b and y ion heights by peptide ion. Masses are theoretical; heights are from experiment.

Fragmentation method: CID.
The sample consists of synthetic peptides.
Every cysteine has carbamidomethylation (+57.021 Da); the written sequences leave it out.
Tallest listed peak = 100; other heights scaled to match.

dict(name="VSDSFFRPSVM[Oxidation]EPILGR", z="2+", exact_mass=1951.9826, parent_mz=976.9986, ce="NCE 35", ions=[(302.135, 1, "b3"), (345.224, 1, "y3"), (389.167, 1, "b4"), (458.309, 2, "y4"), (509.273, 1, "y9(2+)"), (512.248, 1, "b9(2+)"), (536.235, 2, "b5"), (555.361, 100, "y5"), (557.800, 3, "y10(2+)"), (635.850, 3, "y11(2+)"), (683.304, 1, "b6"), (684.404, 6, "y6"), (748.348, 3, "b13(2+)"), (782.919, 6, "y13(2+)"), (804.890, 5, "b14(2+)"), (831.439, 7, "y7"), (839.405, 46, "b7"), (861.432, 2, "b15(2+)"), (889.943, 2, "b16(2+)"), (927.464, 6, "y16(2+)"), (930.508, 14, "y8"), (936.457, 83, "b8"), (1017.540, 2, "y9"), (1114.593, 53, "y10"), (1122.558, 7, "b10"), (1269.593, 7, "b11"), (1270.694, 2, "y11"), (1398.636, 54, "b12"), (1417.762, 1, "y12"), (1608.773, 7, "b14"), (1721.857, 1, "b15"), (1778.878, 5, "b16")])

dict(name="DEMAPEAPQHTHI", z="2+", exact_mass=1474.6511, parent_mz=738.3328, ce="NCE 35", ions=[(245.077, 2, "b2"), (269.161, 1, "y2"), (370.208, 1, "y3"), (376.117, 3, "b3"), (402.212, 2, "y7(2+)"), (447.154, 3, "b4"), (507.267, 1, "y4"), (515.259, 7, "y9(2+)"), (544.207, 1, "b5"), (550.778, 2, "y10(2+)"), (604.256, 1, "b11(2+)"), (616.298, 4, "y11(2+)"), (635.326, 1, "y5"), (672.786, 17, "b12(2+)"), (673.250, 6, "b6"), (680.819, 100, "y12(2+)"), (732.379, 2, "y6"), (744.287, 1, "b7"), (803.416, 4, "y7"), (841.340, 2, "b8"), (932.458, 1, "y8"), (969.398, 1, "b9"), (1029.511, 13, "y9"), (1100.548, 1, "y10"), (1106.457, 1, "b10"), (1207.505, 1, "b11"), (1231.589, 1, "y11"), (1344.564, 1, "b12"), (1360.631, 1, "y12")])

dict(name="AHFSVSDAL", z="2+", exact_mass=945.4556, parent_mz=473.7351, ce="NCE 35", ions=[(132.102, 1, "y1"), (203.139, 10, "y2"), (209.103, 2, "b2"), (222.106, 1, "b4(2+)"), (271.640, 1, "b5(2+)"), (315.156, 1, "b6(2+)"), (318.166, 3, "y3"), (356.172, 2, "b3"), (405.198, 12, "y4"), (408.188, 100, "b8(2+)"), (438.217, 1, "y8(2+)"), (443.204, 2, "b4"), (504.266, 1, "y5"), (542.272, 26, "b5"), (591.298, 1, "y6"), (629.304, 12, "b6"), (738.367, 2, "y7"), (744.331, 28, "b7"), (815.368, 100, "b8"), (875.426, 1, "y8")])

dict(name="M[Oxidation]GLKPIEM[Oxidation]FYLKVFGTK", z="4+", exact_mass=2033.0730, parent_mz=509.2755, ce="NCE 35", ions=[(147.113, 1, "y1"), (153.095, 1, "y3(2+)"), (205.064, 2, "b2"), (223.625, 1, "b4(2+)"), (226.629, 2, "y4(2+)"), (227.143, 1, "y6(3+)"), (248.160, 1, "y2"), (264.837, 1, "y7(3+)"), (272.152, 1, "b5(2+)"), (276.163, 6, "y5(2+)"), (305.182, 4, "y3"), (318.148, 4, "b3"), (319.192, 1, "y8(3+)"), (328.694, 1, "b6(2+)"), (340.211, 5, "y6(2+)"), (368.215, 3, "y9(3+)"), (393.215, 5, "b7(2+)"), (396.753, 5, "y7(2+)"), (417.227, 10, "y10(3+)"), (446.243, 1, "b4"), (452.250, 11, "y4"), (460.241, 11, "y11(3+)"), (478.284, 25, "y8(2+)"), (497.935, 4, "y12(3+)"), (528.284, 1, "b13(3+)"), (530.286, 19, "y13(3+)"), (540.267, 4, "b9(2+)"), (543.296, 1, "b5"), (551.319, 32, "y5"), (551.818, 32, "y9(2+)"), (572.985, 39, "y14(3+)"), (577.307, 1, "b14(3+)"), (596.314, 1, "b15(3+)"), (610.679, 21, "y15(3+)"), (621.799, 5, "b10(2+)"), (625.336, 46, "y10(2+)"), (629.996, 100, "b16(3+)"), (656.380, 4, "b6"), (678.341, 4, "b11(2+)"), (679.414, 5, "y6"), (689.857, 26, "y11(2+)"), (742.388, 2, "b12(2+)"), (746.399, 2, "y12(2+)"), (785.423, 3, "b7"), (792.498, 5, "y7"), (794.926, 20, "y13(2+)"), (858.973, 1, "y14(2+)"), (865.456, 1, "b14(2+)"), (915.515, 1, "y15(2+)"), (932.458, 1, "b8"), (944.491, 1, "b16(2+)"), (955.561, 1, "y8"), (1079.526, 1, "b9"), (1102.630, 1, "y9")])

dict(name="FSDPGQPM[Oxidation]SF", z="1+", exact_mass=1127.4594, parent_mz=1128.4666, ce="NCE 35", ions=[(350.135, 1, "b3"), (400.154, 1, "y3"), (447.187, 1, "b4"), (497.206, 89, "y4"), (504.209, 1, "b5"), (625.265, 2, "y5"), (632.267, 49, "b6"), (682.286, 1, "y6"), (729.320, 3, "b7"), (779.339, 100, "y7"), (876.356, 16, "b8"), (894.366, 28, "y8"), (963.388, 22, "b9"), (981.398, 1, "y9")])

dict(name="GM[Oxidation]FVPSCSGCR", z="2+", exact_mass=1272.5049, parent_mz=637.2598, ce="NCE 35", ions=[(205.064, 2, "b2"), (320.121, 1, "y5(2+)"), (335.150, 1, "y2"), (352.133, 20, "b3"), (363.637, 1, "y6(2+)"), (392.171, 11, "y3"), (412.163, 4, "y7(2+)"), (451.201, 35, "b4"), (461.697, 1, "y8(2+)"), (479.203, 3, "y4"), (535.231, 3, "y9(2+)"), (548.254, 2, "b5"), (608.749, 3, "y10(2+)"), (726.266, 2, "y6"), (795.316, 1, "b7"), (823.319, 100, "y7"), (882.348, 1, "b8"), (922.387, 5, "y8"), (939.370, 1, "b9"), (1069.455, 5, "y9"), (1099.401, 4, "b10")])

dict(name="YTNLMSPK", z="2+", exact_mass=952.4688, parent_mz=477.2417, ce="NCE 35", ions=[(147.113, 1, "y1"), (244.166, 6, "y2"), (265.118, 28, "b2"), (288.165, 1, "y5(2+)"), (331.198, 30, "y3"), (345.186, 2, "y6(2+)"), (379.161, 8, "b3"), (395.710, 2, "y7(2+)"), (462.238, 27, "y4"), (492.245, 11, "b4"), (575.322, 15, "y5"), (623.286, 12, "b5"), (689.365, 100, "y6"), (710.318, 3, "b6"), (790.413, 18, "y7"), (807.371, 1, "b7")])

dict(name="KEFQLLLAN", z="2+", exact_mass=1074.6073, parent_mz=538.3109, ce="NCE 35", ions=[(204.098, 28, "y2"), (258.145, 3, "b2"), (267.140, 1, "b4(2+)"), (317.182, 38, "y3"), (323.682, 1, "b5(2+)"), (380.224, 2, "b6(2+)"), (405.213, 6, "b3"), (430.266, 32, "y4"), (436.766, 12, "b7(2+)"), (472.284, 27, "b8(2+)"), (533.272, 1, "b4"), (543.350, 1, "y5"), (646.356, 44, "b5"), (671.409, 4, "y6"), (759.440, 84, "b6"), (818.477, 4, "y7"), (872.524, 88, "b7"), (943.561, 100, "b8"), (947.520, 1, "y8")])

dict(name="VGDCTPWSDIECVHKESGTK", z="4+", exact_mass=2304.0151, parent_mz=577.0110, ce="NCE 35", ions=[(217.122, 1, "y6(3+)"), (248.160, 1, "y2"), (261.132, 1, "y5(2+)"), (272.124, 2, "b3"), (305.182, 1, "y3"), (325.179, 1, "y6(2+)"), (349.175, 1, "y9(3+)"), (392.189, 2, "y10(3+)"), (392.214, 2, "y4"), (393.709, 4, "y7(2+)"), (429.884, 7, "y11(3+)"), (432.155, 4, "b4"), (443.243, 2, "y8(2+)"), (468.226, 6, "y12(3+)"), (497.237, 31, "y13(3+)"), (521.257, 4, "y5"), (523.258, 5, "y9(2+)"), (533.202, 11, "b5"), (559.263, 5, "y14(3+)"), (587.780, 20, "y10(2+)"), (591.614, 25, "y15(3+)"), (595.596, 1, "b15(3+)"), (625.297, 5, "y16(3+)"), (630.255, 8, "b6"), (644.322, 23, "y11(2+)"), (649.352, 2, "y6"), (667.621, 1, "b17(3+)"), (701.835, 51, "y12(2+)"), (720.310, 30, "b19(3+)"), (745.351, 100, "y13(2+)"), (786.410, 1, "y7"), (816.334, 7, "b7"), (828.843, 1, "b14(2+)"), (838.391, 12, "y14(2+)"), (885.479, 1, "y8"), (886.917, 13, "y15(2+)"), (903.367, 1, "b8"), (957.411, 1, "b16(2+)"), (1018.393, 5, "b9"), (1029.438, 1, "b18(2+)"), (1045.510, 1, "y9"), (1131.478, 1, "b10"), (1174.552, 1, "y10"), (1489.695, 1, "y13")])

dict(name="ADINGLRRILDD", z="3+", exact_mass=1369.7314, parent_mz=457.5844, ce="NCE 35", ions=[(134.045, 1, "y1"), (187.071, 12, "b2"), (249.072, 2, "y2"), (300.155, 2, "b3"), (316.174, 1, "y5(2+)"), (362.156, 1, "y3"), (370.706, 1, "b7(2+)"), (394.225, 1, "y6(2+)"), (414.198, 1, "b4"), (448.757, 1, "b8(2+)"), (450.767, 1, "y7(2+)"), (471.220, 1, "b5"), (475.240, 1, "y4"), (479.277, 13, "y8(2+)"), (505.299, 2, "b9(2+)"), (536.299, 47, "y9(2+)"), (561.841, 5, "b10(2+)"), (584.304, 6, "b6"), (592.841, 100, "y10(2+)"), (619.354, 7, "b11(2+)"), (631.341, 1, "y5"), (650.354, 24, "y11(2+)"), (740.405, 1, "b7"), (787.442, 1, "y6"), (896.506, 1, "b8")])